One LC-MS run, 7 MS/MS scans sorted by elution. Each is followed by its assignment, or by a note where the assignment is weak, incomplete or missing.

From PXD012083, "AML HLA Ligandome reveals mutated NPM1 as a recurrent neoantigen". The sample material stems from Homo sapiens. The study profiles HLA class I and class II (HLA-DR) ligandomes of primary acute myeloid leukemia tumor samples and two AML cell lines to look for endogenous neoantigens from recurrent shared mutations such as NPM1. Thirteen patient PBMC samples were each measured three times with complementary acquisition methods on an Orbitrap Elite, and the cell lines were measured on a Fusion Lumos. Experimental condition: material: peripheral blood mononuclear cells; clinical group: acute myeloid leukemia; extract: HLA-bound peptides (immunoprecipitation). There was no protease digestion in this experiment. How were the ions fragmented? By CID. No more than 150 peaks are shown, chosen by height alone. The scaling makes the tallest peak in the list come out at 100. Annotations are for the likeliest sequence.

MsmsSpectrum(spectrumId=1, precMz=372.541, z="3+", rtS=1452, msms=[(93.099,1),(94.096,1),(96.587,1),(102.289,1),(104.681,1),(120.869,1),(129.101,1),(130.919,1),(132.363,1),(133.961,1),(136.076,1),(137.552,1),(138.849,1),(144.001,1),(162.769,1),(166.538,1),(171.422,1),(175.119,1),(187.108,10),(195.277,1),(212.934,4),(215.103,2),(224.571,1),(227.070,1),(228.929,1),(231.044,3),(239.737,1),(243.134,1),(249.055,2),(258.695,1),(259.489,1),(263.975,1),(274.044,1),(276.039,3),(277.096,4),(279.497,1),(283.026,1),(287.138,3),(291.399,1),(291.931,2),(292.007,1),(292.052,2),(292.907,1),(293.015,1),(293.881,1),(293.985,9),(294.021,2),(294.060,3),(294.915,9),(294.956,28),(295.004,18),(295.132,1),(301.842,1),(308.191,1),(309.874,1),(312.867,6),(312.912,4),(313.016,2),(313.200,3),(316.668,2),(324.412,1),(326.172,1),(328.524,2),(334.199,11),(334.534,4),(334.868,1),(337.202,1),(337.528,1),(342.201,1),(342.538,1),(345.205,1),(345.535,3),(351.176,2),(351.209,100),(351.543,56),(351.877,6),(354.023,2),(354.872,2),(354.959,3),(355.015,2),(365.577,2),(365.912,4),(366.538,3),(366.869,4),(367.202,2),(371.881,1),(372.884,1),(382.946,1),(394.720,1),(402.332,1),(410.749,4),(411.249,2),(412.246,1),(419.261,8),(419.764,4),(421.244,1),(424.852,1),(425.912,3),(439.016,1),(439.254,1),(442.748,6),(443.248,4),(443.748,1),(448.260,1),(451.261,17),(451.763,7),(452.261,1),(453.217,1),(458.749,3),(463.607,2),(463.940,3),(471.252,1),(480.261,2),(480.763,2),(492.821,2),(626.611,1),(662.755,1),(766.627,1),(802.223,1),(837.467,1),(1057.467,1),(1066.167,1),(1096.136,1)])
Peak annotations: no ion series assigned
Ranking: none found

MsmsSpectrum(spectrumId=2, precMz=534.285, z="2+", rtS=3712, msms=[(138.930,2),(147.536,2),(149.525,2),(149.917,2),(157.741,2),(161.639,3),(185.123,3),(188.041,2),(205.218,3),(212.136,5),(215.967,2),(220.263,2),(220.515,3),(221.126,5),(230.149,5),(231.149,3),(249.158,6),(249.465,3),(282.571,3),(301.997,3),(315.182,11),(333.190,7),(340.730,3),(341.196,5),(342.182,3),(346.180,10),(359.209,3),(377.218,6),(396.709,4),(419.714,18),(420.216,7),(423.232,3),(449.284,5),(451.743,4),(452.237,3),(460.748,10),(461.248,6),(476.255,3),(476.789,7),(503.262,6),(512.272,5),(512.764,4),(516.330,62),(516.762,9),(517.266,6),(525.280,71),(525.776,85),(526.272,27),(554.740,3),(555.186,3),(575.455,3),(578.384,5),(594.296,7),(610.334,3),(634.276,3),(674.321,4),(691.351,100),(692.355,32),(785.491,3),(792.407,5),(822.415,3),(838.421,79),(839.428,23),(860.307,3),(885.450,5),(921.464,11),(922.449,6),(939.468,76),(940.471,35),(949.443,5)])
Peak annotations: no ion series assigned
Ranking: unknown

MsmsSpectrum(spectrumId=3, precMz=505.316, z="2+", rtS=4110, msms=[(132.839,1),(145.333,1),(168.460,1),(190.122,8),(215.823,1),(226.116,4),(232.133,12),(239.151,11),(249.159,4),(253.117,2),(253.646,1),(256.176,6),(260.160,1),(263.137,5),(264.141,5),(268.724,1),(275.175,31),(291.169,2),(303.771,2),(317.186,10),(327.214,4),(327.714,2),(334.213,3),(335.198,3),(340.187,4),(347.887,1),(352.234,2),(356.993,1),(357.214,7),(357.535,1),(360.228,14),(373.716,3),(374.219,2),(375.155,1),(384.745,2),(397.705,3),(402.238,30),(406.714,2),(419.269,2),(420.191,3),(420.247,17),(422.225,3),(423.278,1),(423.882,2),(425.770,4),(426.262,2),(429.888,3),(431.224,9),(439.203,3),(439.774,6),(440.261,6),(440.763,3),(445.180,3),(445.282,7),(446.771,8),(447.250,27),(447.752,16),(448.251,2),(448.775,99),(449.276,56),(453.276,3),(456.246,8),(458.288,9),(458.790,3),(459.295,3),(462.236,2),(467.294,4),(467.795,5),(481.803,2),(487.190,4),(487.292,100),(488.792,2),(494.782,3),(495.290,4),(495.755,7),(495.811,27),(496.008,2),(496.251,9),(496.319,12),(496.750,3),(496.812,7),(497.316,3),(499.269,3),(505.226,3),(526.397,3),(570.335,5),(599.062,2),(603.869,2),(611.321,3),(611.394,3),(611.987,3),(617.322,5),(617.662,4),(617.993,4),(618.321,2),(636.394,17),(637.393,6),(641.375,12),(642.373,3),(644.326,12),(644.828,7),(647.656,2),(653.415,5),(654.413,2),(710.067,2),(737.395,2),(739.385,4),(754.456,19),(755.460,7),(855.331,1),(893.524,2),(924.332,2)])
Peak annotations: 239.15 -> b2-NH3 | 249.16 -> b5 2+ | 256.18 -> b2 | 260.16 -> y2 | 327.21 -> b6 2+ | 327.71 -> b6 2+ 13C | 340.19 -> y3-NH3 | 352.23 -> b3-NH3 | 357.21 -> y3 | 423.28 -> b4-NH3 | 439.77 -> b8 2+ | 496.32 -> prec-H2O 2+ | 570.34 -> y5 | 636.39 -> b6-NH3 | 637.39 -> b6-NH3 13C | 641.38 -> y6 | 642.37 -> y6 13C | 653.42 -> b6 | 654.41 -> b6 13C | 754.46 -> y7 | 755.46 -> y7 13C | 893.52 -> y8-NH3
Ranking:
1. VRLAGRPQL: 0.98
Explained intensity: 16%
Stretches of unproven order: V1-R2

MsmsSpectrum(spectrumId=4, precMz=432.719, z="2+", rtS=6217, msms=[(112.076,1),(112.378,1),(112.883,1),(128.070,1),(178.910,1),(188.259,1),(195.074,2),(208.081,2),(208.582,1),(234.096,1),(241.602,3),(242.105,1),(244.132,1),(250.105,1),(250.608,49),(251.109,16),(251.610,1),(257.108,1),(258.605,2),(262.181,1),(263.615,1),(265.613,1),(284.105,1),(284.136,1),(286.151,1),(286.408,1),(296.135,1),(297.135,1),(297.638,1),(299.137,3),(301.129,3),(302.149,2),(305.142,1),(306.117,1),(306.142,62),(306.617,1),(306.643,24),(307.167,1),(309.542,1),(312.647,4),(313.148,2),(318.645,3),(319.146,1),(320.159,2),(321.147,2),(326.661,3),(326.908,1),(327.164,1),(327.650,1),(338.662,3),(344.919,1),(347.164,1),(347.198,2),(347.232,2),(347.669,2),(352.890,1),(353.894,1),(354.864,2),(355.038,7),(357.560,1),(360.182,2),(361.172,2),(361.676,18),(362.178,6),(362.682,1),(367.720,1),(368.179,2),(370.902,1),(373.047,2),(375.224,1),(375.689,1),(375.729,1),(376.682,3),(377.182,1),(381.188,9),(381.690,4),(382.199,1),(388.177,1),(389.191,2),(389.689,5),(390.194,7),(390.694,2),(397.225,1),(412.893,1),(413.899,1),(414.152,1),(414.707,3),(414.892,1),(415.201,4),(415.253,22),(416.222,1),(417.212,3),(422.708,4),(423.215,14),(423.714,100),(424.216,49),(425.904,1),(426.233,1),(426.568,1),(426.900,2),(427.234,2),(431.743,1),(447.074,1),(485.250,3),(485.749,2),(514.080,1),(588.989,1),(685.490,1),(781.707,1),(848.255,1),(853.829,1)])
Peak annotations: no ion series assigned
Ranking: no peptide assigned

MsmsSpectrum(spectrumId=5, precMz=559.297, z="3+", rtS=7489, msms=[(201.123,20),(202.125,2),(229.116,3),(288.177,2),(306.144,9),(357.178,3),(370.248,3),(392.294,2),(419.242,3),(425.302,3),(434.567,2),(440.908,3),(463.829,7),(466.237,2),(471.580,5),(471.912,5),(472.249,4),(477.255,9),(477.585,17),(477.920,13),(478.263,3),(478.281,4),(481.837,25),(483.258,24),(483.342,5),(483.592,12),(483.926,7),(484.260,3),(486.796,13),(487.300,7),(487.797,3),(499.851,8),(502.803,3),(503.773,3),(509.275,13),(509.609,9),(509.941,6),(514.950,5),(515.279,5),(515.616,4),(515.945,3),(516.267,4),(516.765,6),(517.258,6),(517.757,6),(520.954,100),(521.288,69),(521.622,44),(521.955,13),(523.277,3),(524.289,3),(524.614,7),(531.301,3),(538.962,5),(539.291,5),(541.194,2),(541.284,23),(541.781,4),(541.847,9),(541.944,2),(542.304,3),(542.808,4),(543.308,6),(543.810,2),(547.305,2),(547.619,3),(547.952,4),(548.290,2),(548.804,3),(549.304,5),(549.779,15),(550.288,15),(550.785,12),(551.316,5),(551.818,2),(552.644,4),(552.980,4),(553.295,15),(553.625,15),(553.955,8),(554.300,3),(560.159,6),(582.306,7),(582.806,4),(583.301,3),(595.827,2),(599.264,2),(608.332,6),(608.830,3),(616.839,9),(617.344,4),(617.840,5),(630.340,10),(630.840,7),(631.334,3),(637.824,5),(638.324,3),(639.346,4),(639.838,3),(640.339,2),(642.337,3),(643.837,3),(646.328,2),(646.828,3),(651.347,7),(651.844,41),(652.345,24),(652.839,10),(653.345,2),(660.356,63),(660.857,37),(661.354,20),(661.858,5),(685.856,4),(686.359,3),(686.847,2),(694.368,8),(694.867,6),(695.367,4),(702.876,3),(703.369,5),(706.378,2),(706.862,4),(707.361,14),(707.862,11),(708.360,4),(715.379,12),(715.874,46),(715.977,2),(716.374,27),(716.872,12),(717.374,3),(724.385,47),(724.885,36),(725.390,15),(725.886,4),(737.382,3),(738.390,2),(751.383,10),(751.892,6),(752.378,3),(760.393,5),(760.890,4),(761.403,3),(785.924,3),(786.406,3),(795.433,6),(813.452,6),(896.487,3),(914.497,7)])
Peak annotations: 201.12 -> a2 | 202.13 -> a2 13C | 229.12 -> b2 | 288.18 -> y4 2+ | 357.18 -> b3 | 419.24 -> y3 | 478.28 -> y7-NH3 2+ | 483.26 -> y11 3+ | 483.59 -> y11 3+ 13C | 483.93 -> y11 3+ 13C2 | 484.26 -> y11 3+ 13C3 | 486.80 -> y7 2+ | 487.30 -> y7 2+ 13C | 520.95 -> y12 3+ | 521.29 -> y12 3+ 13C | 521.62 -> y12 3+ 13C2 | 521.96 -> y12 3+ 13C3 | 542.30 -> y8-H2O 2+ | 542.81 -> y8-NH3 2+ | 551.32 -> y8 2+ | 551.82 -> y8 2+ 13C | 553.30 -> prec-H2O 3+ | 553.63 -> prec-H2O 3+ 13C | 553.96 -> prec-H2O 3+ 13C2 | 608.33 -> y9-NH3 2+ | 608.83 -> y9-NH3 2+ 13C | 616.84 -> y9 2+ | 617.34 -> y9 2+ 13C | 617.84 -> y9 2+ 13C2 | 651.35 -> y10-H2O 2+ | 651.84 -> y10-NH3 2+ | 652.35 -> y10-NH3 2+ 13C | 660.36 -> y10 2+ | 660.86 -> y10 2+ 13C | 661.35 -> y10 2+ 13C2 | 661.86 -> y10 2+ 13C3 | 685.86 -> b11 2+ | 686.36 -> b11 2+ 13C | 715.38 -> y11-H2O 2+ | 715.87 -> y11-NH3 2+ | 716.37 -> y11-NH3 2+ 13C | 716.87 -> y11-NH3 2+ 13C2 | 717.37 -> y11-NH3 2+ 13C3 | 724.39 -> y11 2+ | 724.89 -> y11 2+ 13C | 725.39 -> y11 2+ 13C2 | 725.89 -> y11 2+ 13C3 | 751.38 -> b12 2+
Ranking:
1. DLQSMEQIRRIMR: 0.98
Explained intensity: 60%
Stretches of unproven order: Q7-R9

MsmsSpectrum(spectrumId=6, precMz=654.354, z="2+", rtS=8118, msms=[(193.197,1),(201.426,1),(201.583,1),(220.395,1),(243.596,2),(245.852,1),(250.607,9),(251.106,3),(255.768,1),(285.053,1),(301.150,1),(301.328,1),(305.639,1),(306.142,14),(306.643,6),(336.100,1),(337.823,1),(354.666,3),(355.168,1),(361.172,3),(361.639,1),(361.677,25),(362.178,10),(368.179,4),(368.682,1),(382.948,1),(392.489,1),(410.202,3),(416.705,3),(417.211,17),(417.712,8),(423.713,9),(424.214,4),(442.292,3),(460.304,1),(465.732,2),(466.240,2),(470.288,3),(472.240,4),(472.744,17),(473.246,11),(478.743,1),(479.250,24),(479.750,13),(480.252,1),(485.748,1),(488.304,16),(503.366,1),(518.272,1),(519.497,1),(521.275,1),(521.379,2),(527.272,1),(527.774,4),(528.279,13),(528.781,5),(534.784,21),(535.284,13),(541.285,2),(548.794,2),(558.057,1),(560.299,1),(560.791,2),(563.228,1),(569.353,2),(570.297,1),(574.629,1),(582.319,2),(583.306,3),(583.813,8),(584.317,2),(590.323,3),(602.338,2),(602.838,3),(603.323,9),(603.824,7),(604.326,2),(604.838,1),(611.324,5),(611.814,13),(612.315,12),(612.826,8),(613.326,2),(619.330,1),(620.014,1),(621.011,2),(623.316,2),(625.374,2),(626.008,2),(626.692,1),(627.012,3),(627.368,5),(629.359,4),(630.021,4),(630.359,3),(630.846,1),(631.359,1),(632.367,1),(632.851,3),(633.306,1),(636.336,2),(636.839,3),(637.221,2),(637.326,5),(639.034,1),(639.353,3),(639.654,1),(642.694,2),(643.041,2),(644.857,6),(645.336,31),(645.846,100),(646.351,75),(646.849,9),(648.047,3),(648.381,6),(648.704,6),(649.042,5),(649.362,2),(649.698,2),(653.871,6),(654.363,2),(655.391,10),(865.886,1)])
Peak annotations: no ion series assigned
Ranking: unassigned

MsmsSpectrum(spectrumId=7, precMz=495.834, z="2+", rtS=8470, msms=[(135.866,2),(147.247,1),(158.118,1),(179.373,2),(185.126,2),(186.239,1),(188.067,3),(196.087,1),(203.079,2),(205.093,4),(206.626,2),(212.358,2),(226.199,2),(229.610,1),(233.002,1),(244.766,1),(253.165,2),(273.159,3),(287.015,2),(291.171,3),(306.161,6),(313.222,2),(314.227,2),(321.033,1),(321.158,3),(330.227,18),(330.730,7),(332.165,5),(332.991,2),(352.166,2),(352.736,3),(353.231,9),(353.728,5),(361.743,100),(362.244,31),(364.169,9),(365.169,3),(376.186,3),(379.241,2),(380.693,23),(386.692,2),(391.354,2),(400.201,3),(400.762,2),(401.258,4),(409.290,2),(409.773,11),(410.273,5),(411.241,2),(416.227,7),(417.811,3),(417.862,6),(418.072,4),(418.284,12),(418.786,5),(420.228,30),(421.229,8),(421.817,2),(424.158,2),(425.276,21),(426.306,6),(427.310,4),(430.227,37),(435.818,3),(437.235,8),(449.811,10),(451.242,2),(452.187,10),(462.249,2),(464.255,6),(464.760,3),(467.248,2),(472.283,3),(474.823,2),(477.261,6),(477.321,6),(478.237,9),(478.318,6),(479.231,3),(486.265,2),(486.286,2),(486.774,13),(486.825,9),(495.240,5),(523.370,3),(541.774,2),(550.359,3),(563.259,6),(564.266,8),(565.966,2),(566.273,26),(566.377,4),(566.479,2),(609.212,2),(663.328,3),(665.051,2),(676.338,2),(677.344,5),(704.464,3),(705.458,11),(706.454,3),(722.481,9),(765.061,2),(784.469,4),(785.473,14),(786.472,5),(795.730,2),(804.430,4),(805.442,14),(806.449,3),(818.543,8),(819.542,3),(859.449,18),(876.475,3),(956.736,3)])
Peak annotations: no ion series assigned
Ranking: no reliable match